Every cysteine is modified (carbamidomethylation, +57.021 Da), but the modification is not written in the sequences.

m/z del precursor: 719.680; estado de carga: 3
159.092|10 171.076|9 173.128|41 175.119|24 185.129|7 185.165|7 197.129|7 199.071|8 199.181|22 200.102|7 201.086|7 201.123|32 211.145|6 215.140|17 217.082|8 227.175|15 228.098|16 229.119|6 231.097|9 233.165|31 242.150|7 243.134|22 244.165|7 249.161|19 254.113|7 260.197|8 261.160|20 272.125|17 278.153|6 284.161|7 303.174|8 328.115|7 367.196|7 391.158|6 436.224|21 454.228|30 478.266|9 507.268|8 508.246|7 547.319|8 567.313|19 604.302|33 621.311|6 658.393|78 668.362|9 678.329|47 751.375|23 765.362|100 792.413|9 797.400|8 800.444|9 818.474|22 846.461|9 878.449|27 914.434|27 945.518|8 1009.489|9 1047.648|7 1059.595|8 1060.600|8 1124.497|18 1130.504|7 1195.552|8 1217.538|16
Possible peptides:
1) [+42.0106]-AGTLSITEFADMLSGNAGGFR, 0.99
Modifications: acetylation on the N-terminus
Calculated mass: 2156.0208 Da
Cleavages seen: 10 of 20
Protein: Plectin (PLEC, Q15149)
Protein positions: 4361-4381
Taxon: Homo sapiens
Neutral mass: 2156.018 Da
Peak annotations:
- 171.08: b2
- 175.12: y1
- 254.11: b3-H2O
- 272.13: b3
- 367.20: b4-H2O
- 454.23: b5-H2O
- 507.27: y5
- 567.31: b6-H2O
- 621.31: y6
- 668.36: b7-H2O
- 678.33: y7
- 765.36: y8
- 797.40: b8-H2O
- 878.45: y9
- 1009.49: y10
- 1195.55: y12

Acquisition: The sample is from Homo sapiens. Sample details: strain: OVISE; material: cultured cells; genotype: ARID1A mutant with tet-inducible wild-type ARID1A; treatment: vehicle (DMSO); time: 96 h; medium: RPMI 1640 with 10% fetal calf serum. Proteolysis was carried out with trypsin. How were the ions fragmented? By HCD.